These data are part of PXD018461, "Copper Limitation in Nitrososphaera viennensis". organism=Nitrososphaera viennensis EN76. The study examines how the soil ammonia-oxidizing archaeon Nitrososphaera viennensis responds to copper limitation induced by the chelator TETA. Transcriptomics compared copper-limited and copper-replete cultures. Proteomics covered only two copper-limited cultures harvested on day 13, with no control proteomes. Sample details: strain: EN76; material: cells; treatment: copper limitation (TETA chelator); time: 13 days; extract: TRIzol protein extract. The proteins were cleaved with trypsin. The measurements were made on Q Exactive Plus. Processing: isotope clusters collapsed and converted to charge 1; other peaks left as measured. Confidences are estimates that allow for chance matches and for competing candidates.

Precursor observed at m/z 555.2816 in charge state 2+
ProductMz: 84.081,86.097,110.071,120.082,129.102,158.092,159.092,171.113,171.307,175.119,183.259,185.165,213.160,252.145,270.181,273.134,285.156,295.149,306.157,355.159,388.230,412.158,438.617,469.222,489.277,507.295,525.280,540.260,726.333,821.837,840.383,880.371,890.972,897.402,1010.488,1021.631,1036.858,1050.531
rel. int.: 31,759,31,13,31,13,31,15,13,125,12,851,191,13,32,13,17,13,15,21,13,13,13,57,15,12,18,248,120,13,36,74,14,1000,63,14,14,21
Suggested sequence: VLGNWAYMR
Conf.: 0.99
Modified residues: none; Elemental formula: C51H76N14O12S; Theoretical neutral mass: 1108.5488 Da; Error: -0.1 ppm; Share of listed intensity explained: 92%; Protein match: Putative ketosteroid isomerase-like protein (NVIE_001080, A0A060HFZ1); Position in protein: 78-86; Order taken from the database: none
Fragment assignments: 86.097 = imm. L/I, 158.092 = y1-17, 159.092 = imm. W, 171.113 = int(LG), 175.119 = y1, 185.165 = a2, 213.160 = b2, 270.181 = b3, 285.156 = int(LGN), 306.157 = y2, 355.159 = y5-17^2, 469.222 = y3, 540.260 = y4, 726.333 = y5, 840.383 = y6, 880.371 = y7-17, 897.402 = y7, 1010.488 = y8